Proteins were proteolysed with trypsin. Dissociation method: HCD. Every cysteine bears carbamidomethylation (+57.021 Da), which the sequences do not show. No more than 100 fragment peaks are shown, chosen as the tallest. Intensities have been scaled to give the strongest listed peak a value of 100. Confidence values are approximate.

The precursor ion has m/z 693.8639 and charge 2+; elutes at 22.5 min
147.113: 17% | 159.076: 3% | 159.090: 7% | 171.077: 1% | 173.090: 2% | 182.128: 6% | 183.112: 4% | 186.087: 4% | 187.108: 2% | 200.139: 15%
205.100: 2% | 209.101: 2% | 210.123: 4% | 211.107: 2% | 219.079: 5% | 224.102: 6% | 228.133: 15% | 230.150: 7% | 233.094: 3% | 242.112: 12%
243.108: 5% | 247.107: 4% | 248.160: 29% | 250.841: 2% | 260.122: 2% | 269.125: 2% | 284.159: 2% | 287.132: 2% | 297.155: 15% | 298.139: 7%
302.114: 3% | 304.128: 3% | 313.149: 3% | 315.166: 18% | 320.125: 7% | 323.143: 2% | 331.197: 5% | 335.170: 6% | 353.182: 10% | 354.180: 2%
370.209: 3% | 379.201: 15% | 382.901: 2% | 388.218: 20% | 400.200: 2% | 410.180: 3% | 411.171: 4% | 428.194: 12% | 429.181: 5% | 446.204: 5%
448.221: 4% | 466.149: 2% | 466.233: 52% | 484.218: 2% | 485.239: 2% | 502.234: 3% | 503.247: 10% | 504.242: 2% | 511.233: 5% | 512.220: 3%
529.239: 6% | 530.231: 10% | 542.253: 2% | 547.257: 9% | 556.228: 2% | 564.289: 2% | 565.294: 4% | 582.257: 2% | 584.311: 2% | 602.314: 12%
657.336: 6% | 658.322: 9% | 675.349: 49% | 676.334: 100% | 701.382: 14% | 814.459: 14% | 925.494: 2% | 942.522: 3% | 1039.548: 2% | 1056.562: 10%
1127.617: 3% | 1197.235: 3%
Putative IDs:
- ASTANQLVVDGPSK	99%
Molecular formula: C58H99N17O22
Precursor mass error: -1.3 ppm
Share of listed intensity explained: 21%
Bond coverage: 11 of 13
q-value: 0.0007
Precursor neutral mass: 1385.713 Da
Cleavage: one end was not made by the enzyme
Residues the ladder does not order: A1-S2, P12-S13
Peak identities: 147.11 (y1) | 159.08 (b2) | 242.11 (b3-H2O) | 260.12 (b3) | 313.15 (b4-H2O) | 331.20 (y3) | 370.21 (y4-H2O) | 388.22 (y4) | 485.24 (y5-H2O) | 503.25 (y5) | 556.23 (b6-NH3) | 602.31 (y6) | 701.38 (y7) | 814.46 (y8) | 925.49 (y9-NH3) | 942.52 (y9) | 1039.55 (y10-NH3) | 1056.56 (y10) | 1127.62 (y11)